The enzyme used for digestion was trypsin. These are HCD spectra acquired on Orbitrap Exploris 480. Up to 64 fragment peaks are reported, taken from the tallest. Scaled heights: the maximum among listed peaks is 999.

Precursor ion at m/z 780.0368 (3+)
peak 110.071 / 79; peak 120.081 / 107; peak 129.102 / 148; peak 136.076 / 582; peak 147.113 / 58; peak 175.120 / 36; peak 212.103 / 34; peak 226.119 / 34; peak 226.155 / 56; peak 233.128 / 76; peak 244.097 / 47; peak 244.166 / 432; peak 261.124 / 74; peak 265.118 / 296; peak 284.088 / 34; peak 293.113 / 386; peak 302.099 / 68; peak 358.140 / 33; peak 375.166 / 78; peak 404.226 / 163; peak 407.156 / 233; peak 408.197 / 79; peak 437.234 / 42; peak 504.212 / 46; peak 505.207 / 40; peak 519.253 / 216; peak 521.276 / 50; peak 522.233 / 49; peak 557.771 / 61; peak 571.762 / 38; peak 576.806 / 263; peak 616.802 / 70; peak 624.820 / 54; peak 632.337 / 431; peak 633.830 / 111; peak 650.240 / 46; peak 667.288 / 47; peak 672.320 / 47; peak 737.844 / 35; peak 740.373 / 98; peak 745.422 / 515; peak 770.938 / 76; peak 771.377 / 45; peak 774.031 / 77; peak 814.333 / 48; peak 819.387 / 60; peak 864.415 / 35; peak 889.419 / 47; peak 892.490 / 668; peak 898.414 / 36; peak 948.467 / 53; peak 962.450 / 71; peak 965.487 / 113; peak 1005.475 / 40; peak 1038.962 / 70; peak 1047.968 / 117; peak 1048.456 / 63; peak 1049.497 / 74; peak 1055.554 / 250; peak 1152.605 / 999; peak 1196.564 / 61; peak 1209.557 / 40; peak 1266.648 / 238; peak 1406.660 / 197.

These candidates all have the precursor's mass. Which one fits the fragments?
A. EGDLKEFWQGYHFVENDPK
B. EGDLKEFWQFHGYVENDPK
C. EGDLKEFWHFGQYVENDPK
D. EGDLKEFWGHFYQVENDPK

C fits best. Matched ions (b and y): 9 for A, 11 for B, 14 for C and 9 for D.

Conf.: fairly confident
Peak assignments: imm. Y 136.076, y2+ 244.166, y1-H2O+ 129.102, b17++ 1047.968, imm. F 120.081, imm. H 110.071, prec-H2O+++ 774.031, y9+ 1049.497, y15++ 962.450, b17-H2O++ 1038.962, b3+ 302.099, y10+ 1196.564, b7+ 819.387, y1+ 147.113, y2-H2O+ 226.155, y14-H2O++ 889.419, b6+ 672.320, b8+ 1005.475, b9++ 571.762, y14++ 898.414, y7+ 864.415, b12++ 737.844, b3-H2O+ 284.088